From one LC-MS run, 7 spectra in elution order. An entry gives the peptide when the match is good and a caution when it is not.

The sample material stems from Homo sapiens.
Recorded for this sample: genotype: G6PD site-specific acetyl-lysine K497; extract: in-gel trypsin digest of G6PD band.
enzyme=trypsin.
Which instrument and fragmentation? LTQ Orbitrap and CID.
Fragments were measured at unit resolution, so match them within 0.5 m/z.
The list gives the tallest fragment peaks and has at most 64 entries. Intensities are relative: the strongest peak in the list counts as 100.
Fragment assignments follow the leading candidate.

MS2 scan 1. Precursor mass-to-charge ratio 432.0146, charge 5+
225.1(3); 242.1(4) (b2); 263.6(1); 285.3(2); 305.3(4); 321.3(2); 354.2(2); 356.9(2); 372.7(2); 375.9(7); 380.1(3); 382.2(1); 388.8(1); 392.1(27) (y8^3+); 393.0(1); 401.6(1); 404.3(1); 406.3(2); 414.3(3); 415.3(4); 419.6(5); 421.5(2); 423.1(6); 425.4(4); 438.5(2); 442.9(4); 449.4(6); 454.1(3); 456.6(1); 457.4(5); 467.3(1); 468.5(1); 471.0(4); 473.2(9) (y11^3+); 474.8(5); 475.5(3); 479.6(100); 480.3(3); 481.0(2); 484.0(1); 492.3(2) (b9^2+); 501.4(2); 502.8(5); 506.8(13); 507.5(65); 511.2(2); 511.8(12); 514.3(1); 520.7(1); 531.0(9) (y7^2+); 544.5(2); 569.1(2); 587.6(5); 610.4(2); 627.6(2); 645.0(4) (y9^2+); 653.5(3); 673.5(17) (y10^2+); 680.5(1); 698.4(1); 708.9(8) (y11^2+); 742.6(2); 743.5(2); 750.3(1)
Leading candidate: LQFHDVAGDIFH(cam)QQC(cam)KR
Probability: 40%
Other possibilities: LQFHDVAGDIFHQQC(cam)K(cam)R (35%); anything else (25%)

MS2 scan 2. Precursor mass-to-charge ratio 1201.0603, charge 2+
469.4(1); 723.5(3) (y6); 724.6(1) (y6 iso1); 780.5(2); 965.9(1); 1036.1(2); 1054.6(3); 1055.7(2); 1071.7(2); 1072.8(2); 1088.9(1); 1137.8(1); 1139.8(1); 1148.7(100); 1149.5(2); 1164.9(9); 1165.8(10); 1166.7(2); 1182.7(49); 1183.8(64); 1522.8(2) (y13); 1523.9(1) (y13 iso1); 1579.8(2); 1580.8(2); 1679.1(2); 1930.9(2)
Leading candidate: KPGM(cam)FFNPEESELDLTYGNR
Probability: 15%
Other possibilities: K(cam)PGMFFNPEESELDLTYGNR (10%); (cam)-KPGMFFNPEESELDLTYGNR (10%); anything else (65%)

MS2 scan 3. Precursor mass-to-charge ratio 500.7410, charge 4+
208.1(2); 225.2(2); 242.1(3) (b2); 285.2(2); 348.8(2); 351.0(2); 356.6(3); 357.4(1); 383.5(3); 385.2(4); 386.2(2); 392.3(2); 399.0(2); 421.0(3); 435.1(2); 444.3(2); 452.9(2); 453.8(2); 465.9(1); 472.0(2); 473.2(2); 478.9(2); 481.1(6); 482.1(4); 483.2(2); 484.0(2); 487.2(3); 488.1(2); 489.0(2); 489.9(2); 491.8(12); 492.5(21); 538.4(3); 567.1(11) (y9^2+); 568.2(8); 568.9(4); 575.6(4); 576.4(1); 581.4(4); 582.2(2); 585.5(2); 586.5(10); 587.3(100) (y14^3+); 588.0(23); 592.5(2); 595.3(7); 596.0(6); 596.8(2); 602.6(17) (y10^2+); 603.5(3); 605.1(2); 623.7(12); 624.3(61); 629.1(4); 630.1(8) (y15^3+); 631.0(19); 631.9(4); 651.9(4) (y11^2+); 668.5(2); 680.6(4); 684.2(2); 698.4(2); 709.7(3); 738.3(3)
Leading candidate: LQFH(cam)DVAGDIFHQQC(cam)K
Probability: 45%
Other possibilities: LQFHD(cam)VAGDIFHQQC(cam)K (15%); LQFHDVAGDIFH(cam)QQC(cam)K (5%); anything else (35%)

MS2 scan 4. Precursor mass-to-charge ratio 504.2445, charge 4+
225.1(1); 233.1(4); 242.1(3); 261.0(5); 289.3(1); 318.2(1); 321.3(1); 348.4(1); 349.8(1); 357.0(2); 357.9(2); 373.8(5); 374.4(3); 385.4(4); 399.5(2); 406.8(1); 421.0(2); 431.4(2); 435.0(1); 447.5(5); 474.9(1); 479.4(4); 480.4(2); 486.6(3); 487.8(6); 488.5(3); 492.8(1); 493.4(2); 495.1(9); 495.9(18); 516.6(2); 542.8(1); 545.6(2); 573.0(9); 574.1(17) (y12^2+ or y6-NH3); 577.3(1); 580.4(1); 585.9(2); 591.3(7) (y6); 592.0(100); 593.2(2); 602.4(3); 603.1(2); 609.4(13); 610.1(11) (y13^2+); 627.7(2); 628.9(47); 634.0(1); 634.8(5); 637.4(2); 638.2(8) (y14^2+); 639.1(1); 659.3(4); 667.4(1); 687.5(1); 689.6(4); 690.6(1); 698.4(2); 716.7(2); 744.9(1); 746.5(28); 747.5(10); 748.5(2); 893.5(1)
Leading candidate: EAGGGGVGGPGAKSAAQAAAQTNS
Probability: 45%
Other possibilities: anything else (55%)

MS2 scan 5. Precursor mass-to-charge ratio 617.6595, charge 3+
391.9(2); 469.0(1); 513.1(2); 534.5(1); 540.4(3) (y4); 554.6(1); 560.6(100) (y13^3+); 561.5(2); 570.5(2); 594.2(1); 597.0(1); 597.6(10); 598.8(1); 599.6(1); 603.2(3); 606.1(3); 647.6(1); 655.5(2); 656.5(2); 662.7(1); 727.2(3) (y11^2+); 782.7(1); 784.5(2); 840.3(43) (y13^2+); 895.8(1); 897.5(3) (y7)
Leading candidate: ATPEEK(cam)LKLEDFFAR
Probability: 45%
Other possibilities: ATPEE(cam)KLKLEDFFAR (15%); ATPE(cam)EKLKLEDFFAR (5%); anything else (35%)

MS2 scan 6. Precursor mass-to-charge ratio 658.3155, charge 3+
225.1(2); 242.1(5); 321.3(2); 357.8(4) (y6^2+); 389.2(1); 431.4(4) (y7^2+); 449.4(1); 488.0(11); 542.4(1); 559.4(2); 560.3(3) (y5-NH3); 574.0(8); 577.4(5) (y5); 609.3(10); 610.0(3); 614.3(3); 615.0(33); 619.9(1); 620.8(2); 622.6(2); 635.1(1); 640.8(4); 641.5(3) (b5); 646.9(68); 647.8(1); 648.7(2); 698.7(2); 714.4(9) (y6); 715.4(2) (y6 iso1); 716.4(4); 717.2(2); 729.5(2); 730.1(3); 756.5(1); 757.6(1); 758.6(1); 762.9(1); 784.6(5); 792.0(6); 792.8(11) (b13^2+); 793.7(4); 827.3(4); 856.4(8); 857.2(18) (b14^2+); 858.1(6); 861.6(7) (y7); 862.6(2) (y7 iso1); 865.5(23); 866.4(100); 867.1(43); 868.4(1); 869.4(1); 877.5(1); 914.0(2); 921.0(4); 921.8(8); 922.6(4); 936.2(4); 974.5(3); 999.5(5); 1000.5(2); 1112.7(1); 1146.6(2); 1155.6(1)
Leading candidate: QQLRDAEE(me)QM(ox)HGMKNK
Probability: 20%
Other possibilities: QQLRDAE(me)EQM(ox)HGMKNK (15%); anything else (65%)

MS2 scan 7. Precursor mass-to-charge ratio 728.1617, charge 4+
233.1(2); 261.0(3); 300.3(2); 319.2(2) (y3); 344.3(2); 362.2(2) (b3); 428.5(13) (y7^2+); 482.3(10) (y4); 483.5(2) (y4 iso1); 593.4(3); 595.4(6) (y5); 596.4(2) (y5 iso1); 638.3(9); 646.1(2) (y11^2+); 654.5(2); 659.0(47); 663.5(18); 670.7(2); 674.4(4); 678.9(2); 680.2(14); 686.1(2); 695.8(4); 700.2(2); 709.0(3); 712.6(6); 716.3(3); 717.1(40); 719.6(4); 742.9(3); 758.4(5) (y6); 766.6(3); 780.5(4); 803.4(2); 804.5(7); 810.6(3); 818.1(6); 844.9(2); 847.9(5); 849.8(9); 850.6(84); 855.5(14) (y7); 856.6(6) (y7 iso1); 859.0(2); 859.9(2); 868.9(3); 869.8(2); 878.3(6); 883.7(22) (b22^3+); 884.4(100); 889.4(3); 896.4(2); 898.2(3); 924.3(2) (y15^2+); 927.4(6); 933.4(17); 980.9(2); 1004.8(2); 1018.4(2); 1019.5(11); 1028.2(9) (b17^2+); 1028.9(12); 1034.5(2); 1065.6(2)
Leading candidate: IFTPLLHQIELEK(cam)PKPIPYIYGSR
Probability: 30%
Other possibilities: IFTPLLHQIELE(cam)KPKPIPYIYGSR (20%); IFTPLLHQIELEKPK(cam)PIPYIYGSR (15%); IFTPLLHQIE(cam)LEKPKPIPYIYGSR (5%); anything else (30%)